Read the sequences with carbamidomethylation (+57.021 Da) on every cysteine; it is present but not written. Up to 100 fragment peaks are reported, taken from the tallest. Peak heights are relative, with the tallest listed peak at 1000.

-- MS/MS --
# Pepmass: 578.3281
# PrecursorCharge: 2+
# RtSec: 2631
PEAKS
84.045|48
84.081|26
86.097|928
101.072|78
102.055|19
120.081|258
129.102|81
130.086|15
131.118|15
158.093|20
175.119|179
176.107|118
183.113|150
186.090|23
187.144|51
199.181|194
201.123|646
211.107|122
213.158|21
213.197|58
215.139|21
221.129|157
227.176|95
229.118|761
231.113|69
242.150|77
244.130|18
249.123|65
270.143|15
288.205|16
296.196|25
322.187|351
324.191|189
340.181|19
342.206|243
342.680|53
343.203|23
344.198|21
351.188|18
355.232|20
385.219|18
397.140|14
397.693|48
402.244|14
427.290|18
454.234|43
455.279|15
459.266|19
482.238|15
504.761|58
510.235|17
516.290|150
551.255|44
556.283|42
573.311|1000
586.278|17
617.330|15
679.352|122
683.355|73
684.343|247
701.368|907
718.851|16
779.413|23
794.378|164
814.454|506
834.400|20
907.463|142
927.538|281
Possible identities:
1. EVLLQGGGNIR - 0.99
Mods: none
Elemental formula: C49H86N16O16
Calculated monoisotopic mass: 1154.6408 Da
Matched intensity: 74%
Cleavages seen: 9 of 10
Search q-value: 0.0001
Measured neutral mass: 1154.642 Da
Peak identities:
imm. E-H2O: 84.045
imm. L/I: 86.097
imm. Q: 101.072
a1: 102.055
y1-NH3: 158.093
y1: 175.119
LL-CO internal: 199.181
a2: 201.123
b2-H2O: 211.107
VL internal: 213.158
LL internal: 227.176
b2: 229.118
LQ internal: 242.150
y2: 288.205
b3-H2O: 324.191
b3: 342.206
y7-NH3++: 342.680
y7++: 351.188
LLQ internal: 355.232
y3-NH3: 385.219
y3: 402.244
y4: 459.266
y5: 516.290
y6-NH3: 556.283
y6: 573.311
y7-NH3: 684.343
y7: 701.368
y8: 814.454
y9: 927.538

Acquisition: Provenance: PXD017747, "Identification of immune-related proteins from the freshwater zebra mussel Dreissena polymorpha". Organism of origin: Dreissena polymorpha. Proteins were subjected to digestion with trypsin. Instrument used: Q Exactive HF.